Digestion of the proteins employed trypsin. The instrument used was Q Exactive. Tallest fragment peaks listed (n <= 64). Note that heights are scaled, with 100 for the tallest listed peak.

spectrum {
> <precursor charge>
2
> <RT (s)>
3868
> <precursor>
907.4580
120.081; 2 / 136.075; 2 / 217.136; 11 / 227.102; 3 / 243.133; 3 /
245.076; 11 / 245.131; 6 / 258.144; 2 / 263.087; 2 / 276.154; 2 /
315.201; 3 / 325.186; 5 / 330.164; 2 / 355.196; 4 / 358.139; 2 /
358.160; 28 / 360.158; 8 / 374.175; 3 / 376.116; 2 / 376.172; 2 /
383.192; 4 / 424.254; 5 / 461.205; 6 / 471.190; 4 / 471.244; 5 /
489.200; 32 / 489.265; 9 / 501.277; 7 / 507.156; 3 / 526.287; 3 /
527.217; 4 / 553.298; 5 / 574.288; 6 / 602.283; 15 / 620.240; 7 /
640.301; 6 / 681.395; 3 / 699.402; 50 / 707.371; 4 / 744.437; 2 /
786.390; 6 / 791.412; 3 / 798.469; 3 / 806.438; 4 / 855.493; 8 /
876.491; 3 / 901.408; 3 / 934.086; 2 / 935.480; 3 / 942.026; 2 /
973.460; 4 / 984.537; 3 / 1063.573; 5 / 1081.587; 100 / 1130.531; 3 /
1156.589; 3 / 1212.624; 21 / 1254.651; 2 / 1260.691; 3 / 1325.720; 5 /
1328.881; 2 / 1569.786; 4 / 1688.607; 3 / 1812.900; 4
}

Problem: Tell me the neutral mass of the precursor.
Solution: Computed: 1812.901 Da. Method: (m/z − 1.00728) × 2.

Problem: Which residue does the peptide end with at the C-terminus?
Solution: Lysine (K)

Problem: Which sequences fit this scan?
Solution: {"MIDELMPEGVPINVEK": "99%"}

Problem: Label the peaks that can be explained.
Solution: 1081.587: y10; 699.402: y6; 489.200: b4; 358.160: IDE internal; 1212.624: y11; 602.283: b5; 245.076: DE internal; 217.136: a2; 489.265: y4; 360.158: b3; 855.493: y8; 461.205: a4; 574.288: a5; 245.131: b2; 1325.720: y12; 471.244: IDEL internal; 553.298: PINVE internal; 424.254: VPIN internal; 325.186: PIN internal; 1063.573: y10-H2O; 1569.786: y14; 471.190: b4-H2O; 383.192: PEGV internal; 681.395: y6-H2O; 227.102: PE internal; 374.175: ELM internal; 243.133: EL internal; 984.537: y9; 798.469: y7; 258.144: y2-H2O; 276.154: y2; 358.139: MPE internal

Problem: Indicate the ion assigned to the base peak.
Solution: m/z 1081.587 is identified as y10, representing the last 10 residues (PEGVPINVEK), charge 1+.

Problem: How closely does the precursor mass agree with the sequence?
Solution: The calculated m/z is 907.4574, so the error is +0.7 ppm.